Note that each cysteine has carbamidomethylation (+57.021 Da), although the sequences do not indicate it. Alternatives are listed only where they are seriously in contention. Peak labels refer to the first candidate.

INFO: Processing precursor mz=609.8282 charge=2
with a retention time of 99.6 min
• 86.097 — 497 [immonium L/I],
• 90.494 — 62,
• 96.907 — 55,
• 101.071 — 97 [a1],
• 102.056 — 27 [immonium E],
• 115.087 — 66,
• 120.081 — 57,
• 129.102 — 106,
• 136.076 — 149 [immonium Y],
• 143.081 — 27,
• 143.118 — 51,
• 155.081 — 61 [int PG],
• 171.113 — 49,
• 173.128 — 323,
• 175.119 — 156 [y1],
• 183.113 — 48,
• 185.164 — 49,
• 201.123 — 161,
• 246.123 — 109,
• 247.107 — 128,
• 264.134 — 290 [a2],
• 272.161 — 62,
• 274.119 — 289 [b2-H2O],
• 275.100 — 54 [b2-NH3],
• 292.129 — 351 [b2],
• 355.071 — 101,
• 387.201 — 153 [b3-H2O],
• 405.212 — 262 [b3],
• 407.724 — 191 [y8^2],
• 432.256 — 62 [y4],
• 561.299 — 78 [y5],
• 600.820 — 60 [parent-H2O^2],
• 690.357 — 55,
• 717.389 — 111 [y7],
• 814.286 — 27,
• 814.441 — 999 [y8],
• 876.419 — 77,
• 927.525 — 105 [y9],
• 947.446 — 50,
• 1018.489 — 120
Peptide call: QYIPGVETGVR
Confidence in the match: 0.99
Close rivals: none found
Elemental formula: C54H87N15O17; Error: +1.2 ppm; Matched intensity: 69%; Backbone bonds with an ion: 6 of 10; Order not shown by the fragments: Q1-Y2, G5-V6, T8-V10

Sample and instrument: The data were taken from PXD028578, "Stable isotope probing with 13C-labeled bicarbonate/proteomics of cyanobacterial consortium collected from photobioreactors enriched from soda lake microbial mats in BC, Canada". Recorded for this sample: organism: cyanobacterial consortium (Candidatus Phormidium alkaliphilum with heterotrophic bacteria); material: cell pellet; treatment: 13C-bicarbonate (2% 13C); setting: stirred photobioreactor, 16:8 h light:dark. The peptides result from digestion with trypsin. Peptides were fragmented with HCD and the spectra were recorded on Q Exactive.